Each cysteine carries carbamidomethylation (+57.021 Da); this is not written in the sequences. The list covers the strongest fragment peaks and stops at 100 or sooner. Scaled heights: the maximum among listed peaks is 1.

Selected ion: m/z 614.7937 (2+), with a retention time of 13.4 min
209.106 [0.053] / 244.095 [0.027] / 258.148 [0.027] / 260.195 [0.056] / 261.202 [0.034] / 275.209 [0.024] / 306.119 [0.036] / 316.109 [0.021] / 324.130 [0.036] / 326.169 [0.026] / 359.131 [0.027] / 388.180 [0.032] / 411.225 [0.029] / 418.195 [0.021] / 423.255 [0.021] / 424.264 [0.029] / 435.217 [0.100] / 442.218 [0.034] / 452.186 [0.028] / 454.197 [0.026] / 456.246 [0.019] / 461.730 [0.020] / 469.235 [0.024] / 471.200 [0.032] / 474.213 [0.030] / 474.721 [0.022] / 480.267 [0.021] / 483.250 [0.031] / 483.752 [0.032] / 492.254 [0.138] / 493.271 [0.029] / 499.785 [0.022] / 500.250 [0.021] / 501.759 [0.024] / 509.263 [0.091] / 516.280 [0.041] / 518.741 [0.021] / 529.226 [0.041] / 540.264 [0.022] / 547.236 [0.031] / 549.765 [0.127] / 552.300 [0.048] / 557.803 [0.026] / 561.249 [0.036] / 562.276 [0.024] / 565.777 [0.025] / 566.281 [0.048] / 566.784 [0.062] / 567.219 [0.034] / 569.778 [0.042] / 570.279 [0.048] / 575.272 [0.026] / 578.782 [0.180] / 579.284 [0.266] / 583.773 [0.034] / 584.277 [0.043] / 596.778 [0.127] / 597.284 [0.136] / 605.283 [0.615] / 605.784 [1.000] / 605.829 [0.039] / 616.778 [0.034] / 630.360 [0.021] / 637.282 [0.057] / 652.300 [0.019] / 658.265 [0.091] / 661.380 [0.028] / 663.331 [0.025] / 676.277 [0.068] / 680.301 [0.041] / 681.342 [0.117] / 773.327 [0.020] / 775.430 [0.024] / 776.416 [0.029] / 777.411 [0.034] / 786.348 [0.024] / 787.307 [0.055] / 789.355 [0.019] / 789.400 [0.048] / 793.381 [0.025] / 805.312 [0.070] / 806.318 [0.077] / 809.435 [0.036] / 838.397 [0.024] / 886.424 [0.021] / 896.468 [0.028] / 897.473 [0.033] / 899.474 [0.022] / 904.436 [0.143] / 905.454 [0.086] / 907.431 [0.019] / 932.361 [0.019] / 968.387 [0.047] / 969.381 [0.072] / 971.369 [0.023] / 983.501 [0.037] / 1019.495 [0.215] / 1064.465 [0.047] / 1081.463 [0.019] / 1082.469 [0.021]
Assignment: EDSSKEEYLK selected as M+1 - 90%
Monoisotopic mass: 1226.5667 Da
Cleavages seen: 9 of 9
Ion assignments: 260.195 y2, 423.255 y3, 483.250 y8-H2O²⁺, 483.752 y8-H2O²⁺+i, 492.254 y8²⁺, 529.226 b5-H2O, 547.236 b5, 549.765 y9²⁺, 552.300 y4, 605.283 precursor-H2O²⁺, 605.784 precursor-H2O²⁺+i, 658.265 b6-H2O, 663.331 y5-H2O, 676.277 b6, 681.342 y5, 787.307 b7-H2O, 805.312 b7, 806.318 b7+i, 809.435 y6, 896.468 y7, 897.473 y7+i, 968.387 b8, 983.501 y8, 1081.463 b9, 1082.469 b9+i

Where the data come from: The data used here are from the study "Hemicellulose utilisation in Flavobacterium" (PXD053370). Biological source: Flavobacterium sp. F52. Sample details: material: whole cells; medium: minimal A medium with glucose. The peptides result from digestion with trypsin. Instrument used: Orbitrap Fusion.